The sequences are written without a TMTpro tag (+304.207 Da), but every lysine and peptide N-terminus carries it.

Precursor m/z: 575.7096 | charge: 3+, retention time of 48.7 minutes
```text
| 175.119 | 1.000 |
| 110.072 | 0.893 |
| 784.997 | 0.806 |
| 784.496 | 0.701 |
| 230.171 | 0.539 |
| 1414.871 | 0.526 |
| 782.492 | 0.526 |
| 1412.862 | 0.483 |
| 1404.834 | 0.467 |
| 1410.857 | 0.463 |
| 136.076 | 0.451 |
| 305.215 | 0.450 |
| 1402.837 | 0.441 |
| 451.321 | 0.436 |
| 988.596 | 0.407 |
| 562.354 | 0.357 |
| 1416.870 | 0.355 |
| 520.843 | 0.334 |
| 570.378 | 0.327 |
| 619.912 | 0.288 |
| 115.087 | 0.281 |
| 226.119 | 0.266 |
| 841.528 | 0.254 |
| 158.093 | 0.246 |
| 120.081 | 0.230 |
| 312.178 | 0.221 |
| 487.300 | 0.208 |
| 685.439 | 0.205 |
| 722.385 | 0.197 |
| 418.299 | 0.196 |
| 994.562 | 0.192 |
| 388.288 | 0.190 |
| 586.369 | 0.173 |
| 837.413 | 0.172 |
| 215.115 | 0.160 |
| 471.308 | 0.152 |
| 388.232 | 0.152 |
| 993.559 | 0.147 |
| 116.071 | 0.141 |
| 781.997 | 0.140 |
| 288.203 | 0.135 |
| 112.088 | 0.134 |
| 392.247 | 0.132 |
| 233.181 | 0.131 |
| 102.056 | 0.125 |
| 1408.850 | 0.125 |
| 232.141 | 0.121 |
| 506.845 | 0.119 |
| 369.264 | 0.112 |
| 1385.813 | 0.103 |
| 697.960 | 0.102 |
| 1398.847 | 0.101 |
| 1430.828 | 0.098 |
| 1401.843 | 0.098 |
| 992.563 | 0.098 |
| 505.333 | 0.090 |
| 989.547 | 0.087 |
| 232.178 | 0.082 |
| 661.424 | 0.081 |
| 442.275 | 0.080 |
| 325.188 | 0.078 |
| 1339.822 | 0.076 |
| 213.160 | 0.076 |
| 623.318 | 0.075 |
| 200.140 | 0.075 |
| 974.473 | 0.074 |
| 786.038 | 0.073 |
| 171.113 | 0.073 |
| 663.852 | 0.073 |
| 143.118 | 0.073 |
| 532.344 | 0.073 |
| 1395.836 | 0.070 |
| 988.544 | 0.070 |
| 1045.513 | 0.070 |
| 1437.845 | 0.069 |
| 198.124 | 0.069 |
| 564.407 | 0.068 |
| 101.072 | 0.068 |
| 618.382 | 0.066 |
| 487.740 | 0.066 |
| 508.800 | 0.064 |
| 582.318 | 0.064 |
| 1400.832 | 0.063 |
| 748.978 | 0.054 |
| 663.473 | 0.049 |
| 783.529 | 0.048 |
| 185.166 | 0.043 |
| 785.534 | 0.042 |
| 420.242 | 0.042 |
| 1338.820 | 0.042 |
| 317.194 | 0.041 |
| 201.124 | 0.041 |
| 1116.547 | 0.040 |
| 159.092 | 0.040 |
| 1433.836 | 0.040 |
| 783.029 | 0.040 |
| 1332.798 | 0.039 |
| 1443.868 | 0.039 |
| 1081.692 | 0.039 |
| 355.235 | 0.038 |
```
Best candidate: KFGVVVVGVGR (confidence 99%)
Mods: only the fixed ones | Matched intensity: 27% | Backbone bonds with an ion: 10 of 10 | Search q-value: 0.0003 | From protein: Biliverdin reductase A (Blvra, Q9CY64) | Position in protein: 8-18 | Neutral mass: 1724.107 Da | Residues the ladder does not order: none
Annotation:
y1 175.119
y2 232.141
y4 388.232
y5 487.300
y6 586.369
y7 685.439
y9 841.528
y10 988.596
b1++ 369.264
b3++ 471.308
b4++ 520.843
b5++ 570.378
b6++ 619.912
b8++ 697.960
y1-NH3 158.093
y2-NH3 215.115
internal-GVVV 355.235
imm R-NH3 112.088
imm F 120.081
cleaved tag 305.215

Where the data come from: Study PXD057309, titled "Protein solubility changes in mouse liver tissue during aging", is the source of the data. Sample organism: Mus musculus. Experimental condition: run type: fraction series; material: liver; fraction: 22. Digestion protease: trypsin. Data were collected with HCD fragmentation on Orbitrap Exploris 480.